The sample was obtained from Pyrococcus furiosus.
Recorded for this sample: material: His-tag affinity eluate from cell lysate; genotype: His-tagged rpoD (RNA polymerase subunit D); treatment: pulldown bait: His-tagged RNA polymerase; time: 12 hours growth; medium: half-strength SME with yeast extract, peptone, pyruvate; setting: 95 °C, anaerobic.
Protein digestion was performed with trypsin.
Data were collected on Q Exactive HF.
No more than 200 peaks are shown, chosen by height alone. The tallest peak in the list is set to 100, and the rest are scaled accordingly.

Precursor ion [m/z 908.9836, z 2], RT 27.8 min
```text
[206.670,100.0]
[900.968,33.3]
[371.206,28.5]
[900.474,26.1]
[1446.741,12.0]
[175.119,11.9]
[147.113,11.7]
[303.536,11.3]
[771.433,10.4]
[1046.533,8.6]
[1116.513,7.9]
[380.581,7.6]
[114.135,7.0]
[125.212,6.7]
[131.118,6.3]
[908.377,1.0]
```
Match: RVDGTAFIGEPEEKLR
Chance of being right: 90%
Alternatives: none
Molecular formula: C79H129N23O26
Calculated monoisotopic mass: 1815.9479 Da
Error: +2.6 ppm
Matched intensity: 34%
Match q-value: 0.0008
Protein match: DNA-directed RNA polymerase subunit beta (PF1564, Q8U0M3)
Precursor neutral mass: 1815.953 Da
Residues the ladder does not order: R1-D3, G4-G9, P11-L15
Explained peaks: 175.119 = y1 | 371.206 = b3 | 771.433 = y6 | 900.474 = y7 | 1046.533 = b10 | 1446.741 = y13